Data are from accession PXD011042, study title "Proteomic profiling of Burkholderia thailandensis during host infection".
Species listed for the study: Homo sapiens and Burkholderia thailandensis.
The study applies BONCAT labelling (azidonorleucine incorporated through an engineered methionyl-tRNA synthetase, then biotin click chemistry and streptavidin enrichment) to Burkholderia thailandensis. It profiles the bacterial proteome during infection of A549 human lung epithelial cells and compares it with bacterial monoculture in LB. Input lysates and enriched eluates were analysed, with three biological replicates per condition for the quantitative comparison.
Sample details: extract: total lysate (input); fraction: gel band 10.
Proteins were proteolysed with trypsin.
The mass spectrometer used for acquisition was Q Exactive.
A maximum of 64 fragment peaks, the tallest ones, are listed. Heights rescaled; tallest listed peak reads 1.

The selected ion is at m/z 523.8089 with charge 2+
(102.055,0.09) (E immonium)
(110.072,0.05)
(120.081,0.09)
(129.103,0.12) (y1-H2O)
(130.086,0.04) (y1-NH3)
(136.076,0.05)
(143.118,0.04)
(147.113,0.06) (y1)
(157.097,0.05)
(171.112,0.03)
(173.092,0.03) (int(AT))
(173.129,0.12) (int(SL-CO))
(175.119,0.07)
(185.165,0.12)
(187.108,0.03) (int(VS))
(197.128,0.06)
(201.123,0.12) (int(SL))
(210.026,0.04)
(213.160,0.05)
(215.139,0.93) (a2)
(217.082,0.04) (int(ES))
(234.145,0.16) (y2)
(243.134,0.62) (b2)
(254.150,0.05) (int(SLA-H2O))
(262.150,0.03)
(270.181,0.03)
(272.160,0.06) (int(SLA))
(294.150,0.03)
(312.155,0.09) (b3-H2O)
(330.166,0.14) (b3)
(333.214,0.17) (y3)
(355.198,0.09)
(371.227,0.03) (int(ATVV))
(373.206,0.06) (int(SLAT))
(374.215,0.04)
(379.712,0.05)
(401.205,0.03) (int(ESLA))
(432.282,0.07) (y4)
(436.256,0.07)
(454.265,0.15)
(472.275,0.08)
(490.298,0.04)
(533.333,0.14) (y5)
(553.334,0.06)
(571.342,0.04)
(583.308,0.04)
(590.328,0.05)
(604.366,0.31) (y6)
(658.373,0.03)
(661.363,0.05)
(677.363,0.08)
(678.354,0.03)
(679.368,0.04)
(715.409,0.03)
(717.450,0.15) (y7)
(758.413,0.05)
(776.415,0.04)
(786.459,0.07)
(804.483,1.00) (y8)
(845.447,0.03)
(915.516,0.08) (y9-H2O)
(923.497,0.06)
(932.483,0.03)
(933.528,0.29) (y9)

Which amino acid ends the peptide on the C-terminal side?
Lysine [K].

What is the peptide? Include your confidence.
{"IESLATVVSK": "high"}